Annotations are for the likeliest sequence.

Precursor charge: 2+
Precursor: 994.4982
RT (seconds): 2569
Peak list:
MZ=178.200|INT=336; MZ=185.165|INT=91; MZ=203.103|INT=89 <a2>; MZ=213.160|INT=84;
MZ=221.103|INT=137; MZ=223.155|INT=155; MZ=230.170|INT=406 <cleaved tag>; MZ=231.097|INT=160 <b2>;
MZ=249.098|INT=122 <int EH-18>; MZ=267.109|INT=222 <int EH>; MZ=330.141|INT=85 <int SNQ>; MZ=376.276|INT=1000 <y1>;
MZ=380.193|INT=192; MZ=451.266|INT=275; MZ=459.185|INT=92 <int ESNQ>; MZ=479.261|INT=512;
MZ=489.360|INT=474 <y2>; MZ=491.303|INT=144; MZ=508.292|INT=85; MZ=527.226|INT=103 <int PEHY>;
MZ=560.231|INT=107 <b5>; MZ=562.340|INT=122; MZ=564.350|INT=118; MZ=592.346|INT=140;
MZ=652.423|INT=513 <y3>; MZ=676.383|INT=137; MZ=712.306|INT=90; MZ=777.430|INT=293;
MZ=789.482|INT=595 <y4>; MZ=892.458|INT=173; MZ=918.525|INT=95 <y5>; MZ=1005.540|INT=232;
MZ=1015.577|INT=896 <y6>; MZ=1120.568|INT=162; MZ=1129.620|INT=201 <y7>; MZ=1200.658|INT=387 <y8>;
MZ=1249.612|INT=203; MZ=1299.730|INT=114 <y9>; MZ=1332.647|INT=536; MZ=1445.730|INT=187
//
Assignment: TESNQEVANPEHYIK(+229.16) [0.99]
PTMs: a TMT 6/10/11-plex tag on K15
Formula: C83[13C]4H135N22[15N]O30
Calculated monoisotopic mass: 1986.9850 Da
Mass error: -1.6 ppm
Bond coverage: 11 of 14
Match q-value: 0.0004
Source protein: Eukaryotic translation initiation factor 4E (Eif4e, P63073)
Taxon: Mus musculus
Precursor neutral mass: 1986.982 Da

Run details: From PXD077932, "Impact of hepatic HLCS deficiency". Origin (species): Mus musculus. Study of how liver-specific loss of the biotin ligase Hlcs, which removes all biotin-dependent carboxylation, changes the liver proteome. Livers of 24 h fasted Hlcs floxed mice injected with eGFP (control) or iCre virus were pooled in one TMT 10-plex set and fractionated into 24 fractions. Experimental condition: run type: fraction series; material: liver; genotype: Hlcs floxed; time: 24 h fasted; tmt mix: eGFP-injected control and iCre-injected Hlcs liver knockout; fraction: 7. The enzyme used for digestion was trypsin. The peptide ions were fragmented by HCD; the mass spectrometer was Orbitrap Fusion Lumos.